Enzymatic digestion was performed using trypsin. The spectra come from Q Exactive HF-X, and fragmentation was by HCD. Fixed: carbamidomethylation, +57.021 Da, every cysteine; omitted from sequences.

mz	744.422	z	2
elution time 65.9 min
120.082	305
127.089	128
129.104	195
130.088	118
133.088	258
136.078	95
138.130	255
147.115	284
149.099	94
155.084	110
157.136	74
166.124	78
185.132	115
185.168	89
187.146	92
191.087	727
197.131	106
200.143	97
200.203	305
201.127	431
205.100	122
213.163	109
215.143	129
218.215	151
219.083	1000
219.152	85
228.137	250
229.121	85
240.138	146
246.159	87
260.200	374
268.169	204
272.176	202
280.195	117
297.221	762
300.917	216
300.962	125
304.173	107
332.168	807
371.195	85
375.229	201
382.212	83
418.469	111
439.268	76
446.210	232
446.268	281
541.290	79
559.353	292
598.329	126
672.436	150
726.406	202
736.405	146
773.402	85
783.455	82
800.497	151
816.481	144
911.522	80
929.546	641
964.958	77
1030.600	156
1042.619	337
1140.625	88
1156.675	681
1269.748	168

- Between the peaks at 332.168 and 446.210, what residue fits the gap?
  Observed difference: 114.042. Matching residue: asparagine (N). Residue mass: 114.043.

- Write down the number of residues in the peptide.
  It has 13 residues.

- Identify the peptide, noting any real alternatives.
  * M[Oxidation]ALNIEQIIADLK, almost certain, 99%

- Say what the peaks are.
  129.104 y1-H2O; 130.088 y1-NH3; 147.115 y1; 155.084 b2-CH4SO; 157.136 AL-CO internal; 185.132 AL internal; 191.087 a2; 200.143 LN-CO internal; 201.127 DL-CO internal; 219.083 b2; 228.137 LN internal; 229.121 DL internal; 260.200 y2; 268.169 b3-CH4SO; 304.173 a3; 332.168 b3; 371.195 IEQ internal; 375.229 y3; 382.212 b4-CH4SO; 446.210 b4; 446.268 y4; 541.290 b5-H2O; 559.353 y5; 672.436 y6; 800.497 y7; 911.522 y8-H2O; 929.546 y8; 1042.619 y9; 1156.675 y10; 1269.748 y11

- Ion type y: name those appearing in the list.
  y1, y2, y3, y4, y5, y6, y7, y8, y9, y10 and y11.

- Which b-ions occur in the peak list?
  b2, b3 and b4.